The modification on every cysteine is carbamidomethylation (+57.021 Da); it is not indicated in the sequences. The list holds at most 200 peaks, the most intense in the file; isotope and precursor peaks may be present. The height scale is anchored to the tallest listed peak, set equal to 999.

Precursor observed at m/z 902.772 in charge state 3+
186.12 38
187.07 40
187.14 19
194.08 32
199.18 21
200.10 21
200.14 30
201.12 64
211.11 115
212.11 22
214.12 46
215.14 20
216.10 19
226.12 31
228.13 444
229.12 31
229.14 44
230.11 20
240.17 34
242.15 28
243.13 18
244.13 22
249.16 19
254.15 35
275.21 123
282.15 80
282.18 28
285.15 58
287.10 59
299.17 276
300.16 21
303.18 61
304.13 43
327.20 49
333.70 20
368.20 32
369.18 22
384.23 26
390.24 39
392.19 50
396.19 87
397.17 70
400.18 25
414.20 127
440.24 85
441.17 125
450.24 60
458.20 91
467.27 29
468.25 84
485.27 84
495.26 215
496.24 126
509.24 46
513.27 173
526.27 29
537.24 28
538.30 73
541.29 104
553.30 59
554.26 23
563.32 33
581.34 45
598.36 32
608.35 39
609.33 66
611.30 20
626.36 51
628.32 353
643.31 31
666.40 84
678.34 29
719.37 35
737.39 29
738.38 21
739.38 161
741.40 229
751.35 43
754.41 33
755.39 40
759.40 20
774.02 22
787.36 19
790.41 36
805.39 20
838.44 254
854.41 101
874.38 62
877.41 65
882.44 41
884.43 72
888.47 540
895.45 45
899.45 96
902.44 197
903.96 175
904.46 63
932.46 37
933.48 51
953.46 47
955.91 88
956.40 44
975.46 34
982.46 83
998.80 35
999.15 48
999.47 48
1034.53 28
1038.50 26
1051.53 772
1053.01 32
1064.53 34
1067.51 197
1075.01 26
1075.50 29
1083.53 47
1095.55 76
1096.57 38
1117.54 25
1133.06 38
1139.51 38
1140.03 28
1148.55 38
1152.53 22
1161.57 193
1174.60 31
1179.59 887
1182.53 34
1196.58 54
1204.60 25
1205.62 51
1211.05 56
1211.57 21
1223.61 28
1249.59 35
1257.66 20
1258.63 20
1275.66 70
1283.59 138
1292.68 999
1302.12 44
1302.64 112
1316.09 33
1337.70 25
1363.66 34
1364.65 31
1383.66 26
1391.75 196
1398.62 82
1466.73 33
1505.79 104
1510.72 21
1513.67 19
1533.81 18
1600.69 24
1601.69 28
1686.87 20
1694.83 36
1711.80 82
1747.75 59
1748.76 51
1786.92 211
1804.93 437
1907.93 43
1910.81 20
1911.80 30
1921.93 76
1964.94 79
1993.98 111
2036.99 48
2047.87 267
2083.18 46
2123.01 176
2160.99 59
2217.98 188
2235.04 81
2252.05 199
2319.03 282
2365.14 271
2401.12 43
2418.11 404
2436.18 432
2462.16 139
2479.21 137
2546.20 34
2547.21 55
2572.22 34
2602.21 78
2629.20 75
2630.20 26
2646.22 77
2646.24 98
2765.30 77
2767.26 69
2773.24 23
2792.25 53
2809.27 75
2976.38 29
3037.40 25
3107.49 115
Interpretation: no peptide assigned
Precursor neutral mass: 2705.294 Da

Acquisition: Sample from Enterobacter cloacae. Sample conditions: strain: ATCC 23355; material: cell lysate; extract: streptavidin enrichment of click-labelled proteins. Digestion was done with trypsin. Measurements were performed with Q Exactive Plus as the instrument. Fragments with a clear isotope pattern were recalculated as singly charged ions.